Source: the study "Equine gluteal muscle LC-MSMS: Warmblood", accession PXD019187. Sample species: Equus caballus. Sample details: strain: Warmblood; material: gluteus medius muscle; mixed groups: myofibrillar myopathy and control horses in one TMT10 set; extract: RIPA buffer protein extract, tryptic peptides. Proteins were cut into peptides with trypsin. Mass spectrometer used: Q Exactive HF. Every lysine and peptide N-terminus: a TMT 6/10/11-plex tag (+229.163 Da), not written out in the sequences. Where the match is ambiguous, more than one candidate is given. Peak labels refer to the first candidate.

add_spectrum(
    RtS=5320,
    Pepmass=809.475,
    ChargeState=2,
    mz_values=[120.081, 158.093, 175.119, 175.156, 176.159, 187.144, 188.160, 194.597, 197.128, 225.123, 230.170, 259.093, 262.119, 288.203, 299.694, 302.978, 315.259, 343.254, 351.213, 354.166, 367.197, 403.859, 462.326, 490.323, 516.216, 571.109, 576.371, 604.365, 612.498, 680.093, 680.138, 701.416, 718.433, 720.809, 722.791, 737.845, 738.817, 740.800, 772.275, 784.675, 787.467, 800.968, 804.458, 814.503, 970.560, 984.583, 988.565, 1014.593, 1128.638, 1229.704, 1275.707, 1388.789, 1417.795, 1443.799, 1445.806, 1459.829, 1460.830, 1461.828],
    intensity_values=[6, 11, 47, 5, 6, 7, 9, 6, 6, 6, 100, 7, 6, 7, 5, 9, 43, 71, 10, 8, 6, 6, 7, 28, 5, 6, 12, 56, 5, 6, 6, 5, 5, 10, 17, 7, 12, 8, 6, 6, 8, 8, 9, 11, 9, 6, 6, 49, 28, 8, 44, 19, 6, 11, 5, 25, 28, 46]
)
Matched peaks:
  120.081 imm F
  158.093 y_1-NH3
  175.119 y_1
  230.170 cleaved tag
  262.119 internal-FN
  288.203 y_2
  315.259 a_1
  343.254 b_1
  462.326 a_2
  490.323 b_2
  576.371 a_3
  604.365 b_3
  701.416 b_4
  800.968 parent-NH3++
  804.458 y_7
  814.503 b_5
  970.560 b_7-H2O
  988.565 b_7
  1014.593 y_9
  1128.638 y_10
  1229.704 b_9
  1275.707 y_11
Best match: LFNPLSSLQTLR (99%)
Modified residues: only the fixed ones
Calculated mass: 1616.9453 Da
Intensity explained: 62%
Neutral mass: 1616.935 Da
Stretches of unproven order: L8-Q9